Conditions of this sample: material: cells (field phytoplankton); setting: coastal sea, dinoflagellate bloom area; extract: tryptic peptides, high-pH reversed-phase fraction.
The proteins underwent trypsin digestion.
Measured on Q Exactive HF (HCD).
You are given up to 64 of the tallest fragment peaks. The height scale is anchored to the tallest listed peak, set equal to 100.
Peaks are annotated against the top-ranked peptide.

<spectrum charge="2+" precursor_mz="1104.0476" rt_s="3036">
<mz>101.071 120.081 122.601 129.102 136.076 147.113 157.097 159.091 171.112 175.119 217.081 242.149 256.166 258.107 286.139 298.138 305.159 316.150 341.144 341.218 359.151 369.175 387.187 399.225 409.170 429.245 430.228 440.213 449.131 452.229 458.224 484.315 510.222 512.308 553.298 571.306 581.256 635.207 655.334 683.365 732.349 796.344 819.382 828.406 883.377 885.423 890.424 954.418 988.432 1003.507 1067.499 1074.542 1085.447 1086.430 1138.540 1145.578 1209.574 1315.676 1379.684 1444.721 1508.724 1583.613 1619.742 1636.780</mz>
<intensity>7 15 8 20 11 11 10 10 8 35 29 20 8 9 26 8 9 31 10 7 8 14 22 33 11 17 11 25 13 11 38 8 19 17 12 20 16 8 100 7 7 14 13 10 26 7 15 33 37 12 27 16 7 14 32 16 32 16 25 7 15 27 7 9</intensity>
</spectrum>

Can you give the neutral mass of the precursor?
2206.081 Da, i.e. (m/z − 1.00728) × 2.

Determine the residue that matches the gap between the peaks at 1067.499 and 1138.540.
Between the peaks lies a gap of 71.041, matching alanine (A), for which the residue mass is 71.037.

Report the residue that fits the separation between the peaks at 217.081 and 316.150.
The spacing comes out at 99.069. That corresponds to valine (V), residue mass 99.068.

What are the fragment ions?
- 147.113: y(1) +K
- 409.170: y(3) +M[+15.9949]D
- 510.222: y(4) +T
- 581.256: y(5) +A
- 796.344: y(7) +SQ
- 883.377: y(8) +S
- 954.418: y(9) +A
- 1067.499: y(10) +L
- 1138.540: y(11) +A
- 1209.574: y(12) +A
- 1379.684: y(14) +GL
- 1508.724: y(15) +E
- 1636.780: y(16) +Q
- 217.081: b(2) +SE
- 316.150: b(3) +V
- 387.187: b(4) +A
- 458.224: b(5) +A
- 571.306: b(6) +L
- 828.406: b(8) +QE
- 885.423: b(9) +G
- 129.102: y(1)-H2O
- 732.349: y(7)-CH4SO
- 819.382: y(8)-CH4SO
- 890.424: y(9)-CH4SO
- 1003.507: y(10)-CH4SO
- 1074.542: y(11)-CH4SO
- 1145.578: y(12)-CH4SO
- 1315.676: y(14)-CH4SO
- 1444.721: y(15)-CH4SO
- 1619.742: y(16)-NH3
- 298.138: b(3)-H2O
- 369.175: b(4)-H2O
- 440.213: b(5)-H2O
- 553.298: b(6)-H2O
- 430.228: a(5)
- 171.112: int VA
- 242.149: int LQ
- 256.166: int AAL
- 258.107: int QE
- 101.071: immonium Q

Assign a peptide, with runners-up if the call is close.
  SEVAALQEGLAALASSQATM[+15.9949]DK - 99%

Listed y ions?
y1, y3, y4, y5, y7, y8, y9, y10, y11, y12, y14, y15 and y16.